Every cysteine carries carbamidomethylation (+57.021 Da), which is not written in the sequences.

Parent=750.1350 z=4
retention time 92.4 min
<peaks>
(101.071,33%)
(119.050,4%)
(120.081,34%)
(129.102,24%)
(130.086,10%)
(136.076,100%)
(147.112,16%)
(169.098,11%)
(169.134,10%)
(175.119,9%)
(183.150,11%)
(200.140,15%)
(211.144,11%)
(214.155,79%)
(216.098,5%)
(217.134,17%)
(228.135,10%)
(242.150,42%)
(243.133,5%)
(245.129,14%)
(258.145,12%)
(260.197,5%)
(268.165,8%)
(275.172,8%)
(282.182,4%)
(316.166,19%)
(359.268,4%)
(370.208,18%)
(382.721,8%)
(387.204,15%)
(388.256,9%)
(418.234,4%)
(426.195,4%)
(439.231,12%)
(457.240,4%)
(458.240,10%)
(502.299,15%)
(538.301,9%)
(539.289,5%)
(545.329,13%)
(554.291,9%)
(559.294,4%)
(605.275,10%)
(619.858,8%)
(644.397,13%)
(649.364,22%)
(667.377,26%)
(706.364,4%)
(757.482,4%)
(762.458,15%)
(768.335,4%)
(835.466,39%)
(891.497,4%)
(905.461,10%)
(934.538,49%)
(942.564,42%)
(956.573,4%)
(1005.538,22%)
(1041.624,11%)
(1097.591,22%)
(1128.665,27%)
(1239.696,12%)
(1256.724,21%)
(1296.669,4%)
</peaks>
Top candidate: KPEAQLPAVYPFAAAM[+15.9949]YQNELFNLQK (0.99)
Error: +0.1 ppm; Share of listed intensity explained: 74%; Protein: Ras GTPase-activating-like protein IQGAP2 (IQGAP2, Q13576); Location: 328-353; Neutral mass: 2996.511 Da
Fragment matches: 101.071 imm. Q, 120.081 imm. F, 129.102 y1-H2O, 130.086 y1-NH3, 136.076 imm. Y, 147.112 y1, 169.098 b3-H2O(2+), 183.150 LP-CO internal, 200.140 NL-CO internal, 211.144 LP internal, 214.155 QL-CO internal, 217.134 PF-CO internal, 228.135 NL internal, 242.150 QL internal, 243.133 EL internal, 245.129 PF internal, 258.145 y2-NH3, 268.165 PAV internal, 275.172 y2, 282.182 LPA internal, 316.166 PFA internal, 382.721 b7(2+), 387.204 PFAA internal, 388.256 y3, 418.234 b8(2+), 458.240 PFAAA internal, 502.299 y4, 554.291 b5, 605.275 PFAAAM[+15.9949] internal, 649.364 y5, 667.377 b6, 762.458 y6, 835.466 b8, 891.497 y7, 934.538 b9, 1005.538 y8, 1097.591 b10, 1296.669 y10

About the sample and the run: Biological source: Homo sapiens. Sample conditions: material: liver tissue; method: LC-MS/MS, Q Exactive HF. Digestion enzyme: trypsin. Method used for fragmentation: HCD.